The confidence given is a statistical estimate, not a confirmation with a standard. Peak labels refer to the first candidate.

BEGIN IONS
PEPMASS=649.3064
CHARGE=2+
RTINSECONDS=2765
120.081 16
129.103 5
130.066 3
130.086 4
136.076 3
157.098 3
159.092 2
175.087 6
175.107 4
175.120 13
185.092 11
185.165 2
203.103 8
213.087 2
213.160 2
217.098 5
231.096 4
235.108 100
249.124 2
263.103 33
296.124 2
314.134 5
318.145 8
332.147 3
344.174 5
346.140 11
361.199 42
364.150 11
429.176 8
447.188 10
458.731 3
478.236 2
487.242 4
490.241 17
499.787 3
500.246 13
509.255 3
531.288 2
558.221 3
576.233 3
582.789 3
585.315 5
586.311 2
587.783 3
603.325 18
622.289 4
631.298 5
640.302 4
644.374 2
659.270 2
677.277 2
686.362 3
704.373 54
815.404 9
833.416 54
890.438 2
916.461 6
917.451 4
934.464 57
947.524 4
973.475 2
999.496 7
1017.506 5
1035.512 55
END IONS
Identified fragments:
120.08,imm F
159.09,imm W
175.11,internal-TT-CO
175.12,y(1)
185.09,internal-TT-H2O
203.10,internal-TT
213.09,internal-TE-H2O
231.10,internal-TE
235.11,a(2)
249.12,internal-FT
263.10,b(2)
314.13,internal-TTE-H2O
332.15,internal-TTE
344.17,y(2)-NH3
346.14,b(3)-H2O
361.20,y(2)
364.15,b(3)
447.19,b(4)-H2O
458.73,y(7)-H2O++
490.24,y(3)
509.26,y(8)-H2O++
576.23,b(5)-H2O
582.79,y(9)-H2O++
585.32,y(4)-H2O
603.33,y(4)
640.30,prec-H2O++
677.28,b(6)-H2O
686.36,y(5)-H2O
704.37,y(5)
815.40,y(6)-H2O
833.42,y(6)
916.46,y(7)-H2O
934.46,y(7)
1017.51,y(8)-H2O
1035.51,y(8)
Potential peptides:
1) DFTTETLEWR, probability 99%
Modifications: none
Chemical formula: C58H84N14O20
Monoisotopic mass: 1296.5986 Da
Bond coverage: 8 of 9
Source protein: Thioredoxin domain-containing protein 9 (TXNDC9, O14530)
Protein positions: 169-178
Neutral mass: 1296.598 Da

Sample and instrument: The analysed material came from Homo sapiens. Dissociation method: HCD.